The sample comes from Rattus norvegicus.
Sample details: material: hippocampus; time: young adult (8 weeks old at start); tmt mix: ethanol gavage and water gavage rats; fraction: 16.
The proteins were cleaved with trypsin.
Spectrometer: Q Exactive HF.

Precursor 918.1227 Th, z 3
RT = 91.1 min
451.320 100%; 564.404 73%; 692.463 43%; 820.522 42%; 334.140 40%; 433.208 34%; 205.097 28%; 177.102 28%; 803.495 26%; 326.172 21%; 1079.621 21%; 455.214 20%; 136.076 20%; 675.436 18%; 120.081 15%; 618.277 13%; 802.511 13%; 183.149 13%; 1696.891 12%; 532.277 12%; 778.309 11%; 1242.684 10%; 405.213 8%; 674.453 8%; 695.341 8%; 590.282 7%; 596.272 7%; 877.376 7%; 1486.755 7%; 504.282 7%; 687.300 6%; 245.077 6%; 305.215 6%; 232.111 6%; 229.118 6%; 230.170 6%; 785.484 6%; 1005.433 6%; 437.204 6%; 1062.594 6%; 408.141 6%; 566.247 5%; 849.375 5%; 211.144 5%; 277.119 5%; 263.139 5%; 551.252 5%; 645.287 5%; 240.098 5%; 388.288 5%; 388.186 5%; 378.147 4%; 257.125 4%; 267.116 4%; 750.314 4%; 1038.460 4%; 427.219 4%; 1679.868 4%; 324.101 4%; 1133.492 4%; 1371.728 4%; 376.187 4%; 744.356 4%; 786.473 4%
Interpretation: GFEVVYMTEPIDEYC(+57.02)VQQLK(+304.21)
Confidence: 0.99
Calculated monoisotopic mass: 2751.3460 Da; Error: +0.1 ppm; Measured neutral mass: 2751.346 Da
Annotated peaks:
451.320 100% [y1+]; 564.404 73% [y2+]; 692.463 43% [y3+]; 820.522 42% [y4+]; 334.140 40% [b3+]; 433.208 34% [b4+]; 205.097 28% [b2+]; 177.102 28% [a2+]; 803.495 26% [y4-NH3+]; 326.172 21% [int. PID]; 1079.621 21% [y6+]; 455.214 20% [int. EPID]; 136.076 20% [Imm-Y]; 675.436 18% [y3-NH3+]; 120.081 15% [Imm-F]; 618.277 13% [int. PIDEY]; 802.511 13% [y4-H2O+]; 183.149 13% [int. PI-CO]; 1696.891 12% [y11+]; 532.277 12% [b5+]; 778.309 11% [int. PIDEYC(+57.02)]; 1242.684 10% [y7+]; 405.213 8% [a4+]; 674.453 8% [y3-H2O+]; 695.341 8% [b6+]; 590.282 7% [unknown]; 596.272 7% [unknown]; 877.376 7% [unknown]; 1486.755 7% [y9+]; 504.282 7% [a5+]; 687.300 6% [unknown]; 245.077 6% [int. DE]; 305.215 6% [cleaved tag]; 232.111 6% [unknown]; 229.118 6% [int. EV]; 230.170 6% [unknown]; 785.484 6% [unknown]; 1005.433 6% [unknown]; 437.204 6% [unknown]; 1062.594 6% [y6-NH3+]; 408.141 6% [int. DEY]; 566.247 5% [unknown]; 849.375 5% [unknown]; 211.144 5% [int. PI]; 277.119 5% [int. FE]; 263.139 5% [int. VY]; 551.252 5% [unknown]; 645.287 5% [unknown]; 240.098 5% [unknown]; 388.288 5% [unknown]; 388.186 5% [unknown]; 378.147 4% [unknown]; 257.125 4% [int. QQ]; 267.116 4% [unknown]; 750.314 4% [unknown]; 1038.460 4% [b9-H2O+]; 427.219 4% [unknown]; 1679.868 4% [y11-NH3+]; 324.101 4% [int. YC(+57.02)]; 1133.492 4% [unknown]; 1371.728 4% [y8+]; 376.187 4% [int. FEV]; 744.356 4% [unknown]; 786.473 4% [unknown]